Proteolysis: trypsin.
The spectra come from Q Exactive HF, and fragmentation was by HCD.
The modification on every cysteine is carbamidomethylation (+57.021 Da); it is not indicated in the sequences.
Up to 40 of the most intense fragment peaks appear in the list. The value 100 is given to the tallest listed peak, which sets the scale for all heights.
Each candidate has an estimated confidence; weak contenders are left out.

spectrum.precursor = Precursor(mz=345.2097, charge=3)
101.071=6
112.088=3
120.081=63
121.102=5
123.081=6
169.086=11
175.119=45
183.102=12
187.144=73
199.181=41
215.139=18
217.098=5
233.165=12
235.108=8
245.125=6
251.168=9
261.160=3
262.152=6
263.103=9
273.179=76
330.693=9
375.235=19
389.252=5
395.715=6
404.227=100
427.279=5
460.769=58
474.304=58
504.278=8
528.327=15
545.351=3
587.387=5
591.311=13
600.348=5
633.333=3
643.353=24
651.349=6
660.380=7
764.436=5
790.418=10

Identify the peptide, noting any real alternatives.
{"IIFDTLRR": "99%"}

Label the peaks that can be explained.
y6(2+) (404.227); y4(2+) (273.179); int TL-CO (187.144); Imm-F (120.081); y7(2+) (460.769); y1 (175.119); a2 (199.181); y5-NH3 (643.353); int TL (215.139); y4-NH3 (528.327); int IF-CO (233.165); y6-NH3 (790.418); y5(2+) (330.693); int FD (263.103); int FD-CO (235.108); y5 (660.380); y6-NH3(2+) (395.715); y3-NH3 (427.279); y4 (545.351); int IF (261.160); Imm-R-NH3 (112.088)

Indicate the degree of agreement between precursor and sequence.
By calculation the m/z is 345.2099, which means an error of -0.7 ppm.

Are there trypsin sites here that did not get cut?
Yes, 1; the enzyme did not cut after R7.